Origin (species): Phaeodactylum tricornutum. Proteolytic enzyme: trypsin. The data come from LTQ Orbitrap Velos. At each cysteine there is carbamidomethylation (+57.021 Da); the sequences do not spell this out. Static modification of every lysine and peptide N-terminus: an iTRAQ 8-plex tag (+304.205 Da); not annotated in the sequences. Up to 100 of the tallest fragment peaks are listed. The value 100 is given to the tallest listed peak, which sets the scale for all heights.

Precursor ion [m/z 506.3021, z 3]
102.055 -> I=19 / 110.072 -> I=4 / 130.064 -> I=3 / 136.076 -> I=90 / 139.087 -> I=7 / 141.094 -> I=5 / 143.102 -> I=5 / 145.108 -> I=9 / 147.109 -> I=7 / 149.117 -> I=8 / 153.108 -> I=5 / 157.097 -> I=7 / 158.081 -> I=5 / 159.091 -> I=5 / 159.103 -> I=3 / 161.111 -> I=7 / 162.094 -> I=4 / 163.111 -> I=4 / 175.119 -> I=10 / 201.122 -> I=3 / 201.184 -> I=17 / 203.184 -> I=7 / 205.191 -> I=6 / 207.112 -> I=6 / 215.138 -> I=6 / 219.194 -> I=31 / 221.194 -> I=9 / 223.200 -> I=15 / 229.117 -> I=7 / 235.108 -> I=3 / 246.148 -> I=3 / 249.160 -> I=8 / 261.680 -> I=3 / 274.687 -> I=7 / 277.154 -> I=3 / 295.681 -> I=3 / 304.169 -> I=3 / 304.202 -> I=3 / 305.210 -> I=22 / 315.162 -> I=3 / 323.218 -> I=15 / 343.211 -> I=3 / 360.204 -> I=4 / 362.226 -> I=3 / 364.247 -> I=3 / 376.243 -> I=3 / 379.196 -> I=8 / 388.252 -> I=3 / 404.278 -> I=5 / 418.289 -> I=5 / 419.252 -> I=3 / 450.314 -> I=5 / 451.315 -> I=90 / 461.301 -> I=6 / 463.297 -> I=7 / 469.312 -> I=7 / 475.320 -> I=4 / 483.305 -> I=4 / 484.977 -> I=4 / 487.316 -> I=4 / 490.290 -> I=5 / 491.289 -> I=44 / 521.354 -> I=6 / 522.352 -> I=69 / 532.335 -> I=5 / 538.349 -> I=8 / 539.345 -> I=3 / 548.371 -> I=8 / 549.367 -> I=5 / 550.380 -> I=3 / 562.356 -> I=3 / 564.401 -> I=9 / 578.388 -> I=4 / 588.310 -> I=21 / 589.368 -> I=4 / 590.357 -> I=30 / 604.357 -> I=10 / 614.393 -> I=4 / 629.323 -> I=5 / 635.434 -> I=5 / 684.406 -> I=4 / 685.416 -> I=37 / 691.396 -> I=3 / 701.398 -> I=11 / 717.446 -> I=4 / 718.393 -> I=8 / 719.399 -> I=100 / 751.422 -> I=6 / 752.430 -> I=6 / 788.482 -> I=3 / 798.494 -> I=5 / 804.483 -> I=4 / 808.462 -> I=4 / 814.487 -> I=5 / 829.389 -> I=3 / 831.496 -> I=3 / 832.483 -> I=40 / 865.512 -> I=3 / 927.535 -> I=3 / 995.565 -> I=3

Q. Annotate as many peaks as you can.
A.
102.055 imm. E
136.076 imm. Y
159.091 imm. W
201.122 internal VE-CO
207.112 internal YA-CO
229.117 internal VE
235.108 internal YA
249.160 internal LY-CO
261.680 y2++
277.154 internal LY
305.210 cleaved tag
343.211 y3++
451.315 y1
463.297 a1
491.289 b1
522.352 y2
590.357 b2
685.416 y3
719.399 b3
798.494 y4
804.483 a4
832.483 b4
927.535 y5

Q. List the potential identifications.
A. WVELYAK
Match confidence: 0.99

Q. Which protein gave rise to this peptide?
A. Cytochrome c peroxidase, mitochondrial (PTTT1_LOCUS30244, A0A8J9S9V9), residues 227 to 233.

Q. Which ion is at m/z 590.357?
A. That's b2 at m/z 590.357, in other words the first 2 residues (WV), charge 1+.